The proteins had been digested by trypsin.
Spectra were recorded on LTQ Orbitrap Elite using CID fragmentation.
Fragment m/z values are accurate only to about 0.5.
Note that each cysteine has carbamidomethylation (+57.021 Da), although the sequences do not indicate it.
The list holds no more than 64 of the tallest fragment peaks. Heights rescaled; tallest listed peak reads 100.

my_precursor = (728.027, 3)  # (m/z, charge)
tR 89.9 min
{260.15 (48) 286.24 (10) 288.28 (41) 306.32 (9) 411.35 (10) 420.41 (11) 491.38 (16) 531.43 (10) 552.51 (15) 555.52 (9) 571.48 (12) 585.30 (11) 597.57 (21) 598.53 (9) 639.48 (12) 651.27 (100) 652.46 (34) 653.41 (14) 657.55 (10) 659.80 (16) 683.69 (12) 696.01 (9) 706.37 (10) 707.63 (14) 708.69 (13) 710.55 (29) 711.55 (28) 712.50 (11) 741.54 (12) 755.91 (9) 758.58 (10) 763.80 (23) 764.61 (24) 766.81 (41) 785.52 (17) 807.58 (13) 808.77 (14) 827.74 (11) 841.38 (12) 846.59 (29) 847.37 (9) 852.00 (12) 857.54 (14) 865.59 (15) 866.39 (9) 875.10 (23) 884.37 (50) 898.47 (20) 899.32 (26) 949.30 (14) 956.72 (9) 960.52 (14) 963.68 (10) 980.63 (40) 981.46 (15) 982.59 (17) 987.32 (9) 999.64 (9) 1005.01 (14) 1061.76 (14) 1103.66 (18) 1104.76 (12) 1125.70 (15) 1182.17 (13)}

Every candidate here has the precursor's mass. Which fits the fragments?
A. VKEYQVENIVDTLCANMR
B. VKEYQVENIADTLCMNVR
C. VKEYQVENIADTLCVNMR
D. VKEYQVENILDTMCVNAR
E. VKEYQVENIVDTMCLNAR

Best fit: A
Series b and y, matched ions: 14 for A, 5 for B, 7 for C, 4 for D and 8 for E.

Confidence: 0.99
Peak labels: 651.27 -> y5, 288.28 -> y2-H2O, 766.81 -> b13²⁺, 980.63 -> y8, 652.46 -> y5+i, 846.59 -> b14²⁺, 764.61 -> y6, 1103.66 -> b9, 491.38 -> y4, 659.80 -> b11²⁺, 865.59 -> y7, 552.51 -> b9²⁺, 981.46 -> y8+i, 1104.76 -> b9+i, 420.41 -> y3, 306.32 -> y2